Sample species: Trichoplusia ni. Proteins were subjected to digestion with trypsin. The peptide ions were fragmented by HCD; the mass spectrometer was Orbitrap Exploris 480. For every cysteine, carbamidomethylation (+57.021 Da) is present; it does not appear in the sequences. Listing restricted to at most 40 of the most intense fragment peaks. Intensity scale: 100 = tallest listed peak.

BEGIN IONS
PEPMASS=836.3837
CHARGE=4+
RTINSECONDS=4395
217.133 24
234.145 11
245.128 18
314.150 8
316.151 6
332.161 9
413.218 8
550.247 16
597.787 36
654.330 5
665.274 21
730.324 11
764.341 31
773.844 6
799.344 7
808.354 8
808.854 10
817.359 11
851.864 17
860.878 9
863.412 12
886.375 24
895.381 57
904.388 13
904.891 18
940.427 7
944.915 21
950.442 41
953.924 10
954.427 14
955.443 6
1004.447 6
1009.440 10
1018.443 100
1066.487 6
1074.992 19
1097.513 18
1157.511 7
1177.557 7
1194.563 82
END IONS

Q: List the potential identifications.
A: TSEGSSHRISDNTSSSSSVEIPFSVVDNSDSK
Certainty: very strong, 99%
Close rivals: none in contention

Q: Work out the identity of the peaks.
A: 1018.443 [b20(2+)] | 1194.563 [y11] | 895.381 [b18-H2O(2+)] | 950.442 [y9] | 597.787 [y11(2+)] | 764.341 [y7] | 217.133 [int. PF-CO] | 944.915 [b19-H2O(2+)] | 665.274 [y6] | 1074.992 [b21(2+)] | 904.891 [b18(2+) M+1] | 245.128 [int. PF] | 1097.513 [y10] | 851.864 [b17-H2O(2+)] | 550.247 [y5] | 954.427 [b19(2+) M+1] | 904.388 [b18(2+)] | 863.412 [y8] | 730.324 [b14(2+)] | 234.145 [y2] | 817.359 [b16(2+)] | 1009.440 [b20-H2O(2+)] | 808.854 [b16-H2O(2+) M+1] | 953.924 [b19(2+)] | 860.878 [b17(2+)] | 332.161 [int. PFS] | 314.150 [int. PFS-H2O] | 808.354 [b16-H2O(2+)] | 1157.511 [b11] | 773.844 [b15(2+)] | 316.151 [int. ISD] | 654.330 [y12(2+)]

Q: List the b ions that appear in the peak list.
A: b11, b14, b15, b16, b17, b18, b19, b20 and b21.

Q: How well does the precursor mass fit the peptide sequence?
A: By calculation the m/z is 836.3856, which means an error of -2.2 ppm.

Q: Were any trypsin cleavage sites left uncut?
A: After R8; 1 in total.

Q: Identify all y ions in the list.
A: y2, y5, y6, y7, y8, y9, y10, y11 and y12.